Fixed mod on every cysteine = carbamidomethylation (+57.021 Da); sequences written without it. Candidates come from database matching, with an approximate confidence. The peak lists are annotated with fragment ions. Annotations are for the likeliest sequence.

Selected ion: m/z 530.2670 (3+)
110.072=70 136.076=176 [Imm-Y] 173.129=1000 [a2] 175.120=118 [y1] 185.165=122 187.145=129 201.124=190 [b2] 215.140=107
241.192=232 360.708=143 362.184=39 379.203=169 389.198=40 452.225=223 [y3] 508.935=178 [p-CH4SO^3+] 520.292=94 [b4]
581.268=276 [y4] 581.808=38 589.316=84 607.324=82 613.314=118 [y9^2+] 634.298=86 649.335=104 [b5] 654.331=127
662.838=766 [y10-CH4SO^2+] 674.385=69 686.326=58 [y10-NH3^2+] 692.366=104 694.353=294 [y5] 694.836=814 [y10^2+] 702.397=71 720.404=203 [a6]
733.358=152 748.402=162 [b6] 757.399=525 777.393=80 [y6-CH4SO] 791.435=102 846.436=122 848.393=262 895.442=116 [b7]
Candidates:
* SLYREVM(ox)LENYR - 99%
Modified residues: oxidation on M7
Elemental formula: C69H109N19O22S
Monoisotopic mass: 1587.7715 Da
Precursor mass error: +4.8 ppm
Explained intensity: 63%
Cleavages seen: 9 of 11
Protein: Neurotrophin receptor-interacting factor homolog (ZNF274, Q96GC6)
Species: Homo sapiens

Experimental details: Biological source: Homo sapiens. Digestion protease: trypsin. Precursors were fragmented using HCD.